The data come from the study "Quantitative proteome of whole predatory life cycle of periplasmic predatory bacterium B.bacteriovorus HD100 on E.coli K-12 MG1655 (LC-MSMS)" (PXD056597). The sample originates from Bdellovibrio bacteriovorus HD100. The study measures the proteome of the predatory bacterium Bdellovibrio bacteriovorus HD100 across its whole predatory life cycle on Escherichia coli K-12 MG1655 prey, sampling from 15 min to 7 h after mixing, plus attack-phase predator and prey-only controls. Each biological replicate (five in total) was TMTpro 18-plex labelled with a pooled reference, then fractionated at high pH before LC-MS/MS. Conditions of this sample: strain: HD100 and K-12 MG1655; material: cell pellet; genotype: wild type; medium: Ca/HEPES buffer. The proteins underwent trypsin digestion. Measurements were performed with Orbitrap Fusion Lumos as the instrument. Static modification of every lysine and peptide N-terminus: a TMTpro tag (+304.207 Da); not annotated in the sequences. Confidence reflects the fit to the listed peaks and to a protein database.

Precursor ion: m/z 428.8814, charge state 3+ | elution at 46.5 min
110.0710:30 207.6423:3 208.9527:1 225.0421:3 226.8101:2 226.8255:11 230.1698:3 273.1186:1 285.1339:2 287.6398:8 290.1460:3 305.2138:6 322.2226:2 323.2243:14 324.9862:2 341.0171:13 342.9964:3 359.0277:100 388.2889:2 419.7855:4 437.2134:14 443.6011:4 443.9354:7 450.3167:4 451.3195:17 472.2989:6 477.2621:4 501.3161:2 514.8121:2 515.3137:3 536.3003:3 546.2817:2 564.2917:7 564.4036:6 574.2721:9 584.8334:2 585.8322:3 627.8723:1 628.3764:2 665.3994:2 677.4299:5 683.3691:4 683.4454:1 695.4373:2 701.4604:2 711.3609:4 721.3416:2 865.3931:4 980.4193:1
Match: DGSFHFDR
ID confidence: almost certain
PTMs: only the fixed ones
Formula: C51[13C]7H82N14[15N]2O17
Matched intensity: 29%
Bond coverage: 6 of 7
Source protein: Flagellar hook protein FlgE (flgE, Q6MHY9)
Position in protein: 108-115
Species: Bdellovibrio bacteriovorus
Precursor neutral mass: 1283.622 Da
Residues whose order the peaks leave open: D7-R8
Annotated peaks:
110.0710 30 H immonium
207.6423 3 n/a
208.9527 1 n/a
225.0421 3 n/a
226.8101 2 n/a
226.8255 11 n/a
230.1698 3 n/a
273.1186 1 y2-NH3
285.1339 2 n/a
287.6398 8 y4++
290.1460 3 y2
305.2138 6 tag ion
322.2226 2 n/a
323.2243 14 n/a
324.9862 2 n/a
341.0171 13 n/a
342.9964 3 n/a
359.0277 100 n/a
388.2889 2 n/a
419.7855 4 n/a
437.2134 14 y3
443.6011 4 n/a
443.9354 7 n/a
450.3167 4 n/a
451.3195 17 n/a
472.2989 6 n/a
477.2621 4 b2
501.3161 2 n/a
514.8121 2 n/a
515.3137 3 n/a
536.3003 3 a3
546.2817 2 b3-H2O
564.2917 7 b3
564.4036 6 n/a
574.2721 9 y4
584.8334 2 n/a
585.8322 3 n/a
627.8723 1 n/a
628.3764 2 n/a
665.3994 2 n/a
677.4299 5 n/a
683.3691 4 a4
683.4454 1 n/a
695.4373 2 n/a
701.4604 2 n/a
711.3609 4 b4
721.3416 2 y5
865.3931 4 y7
980.4193 1 n/a